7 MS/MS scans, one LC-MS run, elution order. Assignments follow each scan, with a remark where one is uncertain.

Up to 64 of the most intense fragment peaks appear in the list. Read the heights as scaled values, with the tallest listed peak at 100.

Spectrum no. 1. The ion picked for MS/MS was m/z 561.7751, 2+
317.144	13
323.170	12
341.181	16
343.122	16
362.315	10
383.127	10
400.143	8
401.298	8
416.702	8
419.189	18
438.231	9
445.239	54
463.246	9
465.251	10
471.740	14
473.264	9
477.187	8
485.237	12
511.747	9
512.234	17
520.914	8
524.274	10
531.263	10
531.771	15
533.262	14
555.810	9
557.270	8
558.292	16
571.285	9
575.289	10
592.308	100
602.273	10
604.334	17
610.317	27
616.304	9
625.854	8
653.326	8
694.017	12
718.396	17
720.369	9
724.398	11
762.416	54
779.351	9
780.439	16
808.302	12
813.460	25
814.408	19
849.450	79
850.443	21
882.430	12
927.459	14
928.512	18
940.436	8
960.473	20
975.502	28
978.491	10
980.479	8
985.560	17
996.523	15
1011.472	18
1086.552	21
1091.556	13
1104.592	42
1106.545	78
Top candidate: no confident match

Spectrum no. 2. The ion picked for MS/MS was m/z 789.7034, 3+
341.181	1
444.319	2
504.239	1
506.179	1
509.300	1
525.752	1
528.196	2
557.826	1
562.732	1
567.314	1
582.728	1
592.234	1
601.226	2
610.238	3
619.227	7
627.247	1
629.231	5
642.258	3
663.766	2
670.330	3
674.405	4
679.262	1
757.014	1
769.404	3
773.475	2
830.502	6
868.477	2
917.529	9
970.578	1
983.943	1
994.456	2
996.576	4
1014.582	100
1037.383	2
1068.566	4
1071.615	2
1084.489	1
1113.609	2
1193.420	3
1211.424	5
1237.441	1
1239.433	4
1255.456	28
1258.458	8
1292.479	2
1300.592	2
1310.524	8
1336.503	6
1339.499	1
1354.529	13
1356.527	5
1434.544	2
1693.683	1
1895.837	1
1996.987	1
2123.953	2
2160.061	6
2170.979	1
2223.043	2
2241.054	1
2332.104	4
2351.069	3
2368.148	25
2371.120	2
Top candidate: VTTVASHTSDSDVPSGVTEVVVK plus an iron(III) ion in place of three protons (+52.911 Da), site not determined (0.40)
Peak identities: 444.32: y4, 674.41: y6, 773.48: y7, 830.50: y8, 917.53: y9, 1014.58: y10, 1895.84: y18, 983.94: y19 2+, 1693.68: b17, 996.58: y10-H2O, 341.18: int VPSG

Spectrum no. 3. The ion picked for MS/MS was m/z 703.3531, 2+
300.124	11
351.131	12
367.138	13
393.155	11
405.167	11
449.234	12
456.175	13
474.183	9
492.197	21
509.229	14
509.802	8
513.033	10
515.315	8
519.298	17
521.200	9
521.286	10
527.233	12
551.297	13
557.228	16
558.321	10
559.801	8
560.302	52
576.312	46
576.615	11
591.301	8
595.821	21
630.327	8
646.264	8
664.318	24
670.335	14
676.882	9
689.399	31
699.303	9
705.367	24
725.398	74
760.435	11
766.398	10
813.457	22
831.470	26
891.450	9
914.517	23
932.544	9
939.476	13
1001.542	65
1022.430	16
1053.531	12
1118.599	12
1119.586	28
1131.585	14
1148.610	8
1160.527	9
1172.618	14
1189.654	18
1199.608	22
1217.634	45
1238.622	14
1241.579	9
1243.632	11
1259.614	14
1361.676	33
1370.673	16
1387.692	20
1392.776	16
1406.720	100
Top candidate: STSEST[-18.0106]AALGC[+57.0215]LVK (0.85)
Modified residues: dehydration on T6 and carbamidomethylation on C11; Share of listed intensity explained: 33%; Stretches of unproven order: S1-T2, S3-E4, C11-L12
Peak identities: 519.30: y4, 576.31: y5, 689.40: y6, 760.44: y7, 831.47: y8, 914.52: y9, 1001.54: y10, 1217.63: y12, 405.17: b4, 492.20: b5, 646.26: b7, 1160.53: b12, 1259.61: b13, 1199.61: y12-H2O, 474.18: b5-H2O, 557.23: b6-H2O, 699.30: b8-H2O, 1241.58: b13-H2O

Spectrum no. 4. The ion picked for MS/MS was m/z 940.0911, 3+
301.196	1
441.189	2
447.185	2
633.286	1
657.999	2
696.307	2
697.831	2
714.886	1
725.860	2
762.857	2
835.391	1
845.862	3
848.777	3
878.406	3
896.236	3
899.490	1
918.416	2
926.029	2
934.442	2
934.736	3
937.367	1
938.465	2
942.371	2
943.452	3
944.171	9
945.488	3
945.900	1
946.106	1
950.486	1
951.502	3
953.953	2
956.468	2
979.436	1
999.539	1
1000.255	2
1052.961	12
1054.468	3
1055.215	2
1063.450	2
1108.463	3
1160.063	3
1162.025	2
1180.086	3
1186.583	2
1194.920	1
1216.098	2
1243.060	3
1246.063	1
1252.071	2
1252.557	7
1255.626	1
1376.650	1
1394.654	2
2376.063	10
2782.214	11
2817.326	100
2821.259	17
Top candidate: WQEGNVFSC[+57.0215]SVM[+15.9949]HEALHNHYTQK (0.30) or WQQGNVFSC[+57.0215]SVM[+15.9949]HEALHNHYTQK as its M+1 isotope (0.10) or WQQGN[+0.9840]VFSC[+57.0215]SVM[+15.9949]HEALHNHYTQK (0.05) or WQQGN[+0.9840]VFSC[+57.0215]SVMHEALH[+15.9949]NHYTQK (0.05)
Peak identities under the best match: 762.86: y12 2+, 979.44: y16 2+, 1052.96: y17 2+, 1252.56: y21 2+, 1108.46: b9, 696.31: b6-H2O, 1063.45: b18-NH3 2+

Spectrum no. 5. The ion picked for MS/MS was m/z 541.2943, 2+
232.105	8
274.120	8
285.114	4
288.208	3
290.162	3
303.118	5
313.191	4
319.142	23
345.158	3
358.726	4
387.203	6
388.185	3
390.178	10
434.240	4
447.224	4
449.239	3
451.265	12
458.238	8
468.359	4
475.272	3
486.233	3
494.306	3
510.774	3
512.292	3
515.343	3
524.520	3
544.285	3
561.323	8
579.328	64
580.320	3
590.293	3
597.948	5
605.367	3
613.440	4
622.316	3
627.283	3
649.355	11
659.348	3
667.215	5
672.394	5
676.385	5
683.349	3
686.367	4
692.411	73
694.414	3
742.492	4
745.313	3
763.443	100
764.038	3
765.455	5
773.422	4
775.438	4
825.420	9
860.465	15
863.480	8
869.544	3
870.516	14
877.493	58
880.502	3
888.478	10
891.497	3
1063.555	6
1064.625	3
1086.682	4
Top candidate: [+57.0215]-FNALQYLR (0.85)
Modified residues: carbamidomethylation on the N-terminus; Share of listed intensity explained: 61%; Stretches of unproven order: L7-R8
Peak identities: 288.21: y2, 451.27: y3, 579.33: y4, 290.16: y4 2+, 692.41: y5, 763.44: y6, 877.49: y7, 319.14: b2, 390.18: b3, 434.24: y3-NH3, 860.47: y7-NH3, 486.23: b4-NH3

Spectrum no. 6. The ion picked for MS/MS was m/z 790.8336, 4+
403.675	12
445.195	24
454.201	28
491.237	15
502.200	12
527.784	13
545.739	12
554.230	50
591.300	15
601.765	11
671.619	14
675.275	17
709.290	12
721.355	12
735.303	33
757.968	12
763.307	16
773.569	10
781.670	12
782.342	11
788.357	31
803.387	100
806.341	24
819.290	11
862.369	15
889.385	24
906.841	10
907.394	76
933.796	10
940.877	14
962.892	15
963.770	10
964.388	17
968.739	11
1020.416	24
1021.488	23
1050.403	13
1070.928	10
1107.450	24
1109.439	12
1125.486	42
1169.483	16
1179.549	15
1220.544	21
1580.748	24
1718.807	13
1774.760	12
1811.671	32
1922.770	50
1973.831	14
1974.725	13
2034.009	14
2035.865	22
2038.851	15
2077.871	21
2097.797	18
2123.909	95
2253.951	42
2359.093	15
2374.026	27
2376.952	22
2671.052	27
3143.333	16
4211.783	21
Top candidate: YRGDQDATMSILDISMMTGFAPDTDDLK with an iron(III) ion in place of three protons (+52.911 Da) (unlocalised) (0.40)
Peak identities: 591.30: y5, 803.39: y7, 1021.49: y9, 1179.55: y11, 1922.77: y17, 2035.87: y18, 2253.95: y20, 735.30: b6, 806.34: b7, 403.68: b7 2+, 907.39: b8, 454.20: b8 2+, 2671.05: b24, 1169.48: y21-NH3 2+, 889.39: b8-H2O, 445.20: b8-H2O 2+, 1020.42: b9-H2O, 1107.45: b10-H2O, 554.23: b10-H2O 2+, 1220.54: b11-H2O

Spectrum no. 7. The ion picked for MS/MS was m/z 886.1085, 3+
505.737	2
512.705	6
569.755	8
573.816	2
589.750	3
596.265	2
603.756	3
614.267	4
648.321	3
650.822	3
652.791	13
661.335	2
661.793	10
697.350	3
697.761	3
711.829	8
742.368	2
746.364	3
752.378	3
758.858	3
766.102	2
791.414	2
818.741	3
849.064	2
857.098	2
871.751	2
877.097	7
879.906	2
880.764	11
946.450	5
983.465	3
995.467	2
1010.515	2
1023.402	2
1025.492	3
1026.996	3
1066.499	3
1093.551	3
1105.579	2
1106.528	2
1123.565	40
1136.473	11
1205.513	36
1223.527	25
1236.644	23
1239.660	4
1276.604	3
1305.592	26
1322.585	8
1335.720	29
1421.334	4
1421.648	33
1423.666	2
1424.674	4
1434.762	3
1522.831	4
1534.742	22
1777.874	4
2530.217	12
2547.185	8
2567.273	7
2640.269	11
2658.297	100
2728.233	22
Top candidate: none found

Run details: The sample under study is from Homo sapiens. The proteins had been digested by trypsin. Acquired on maXis.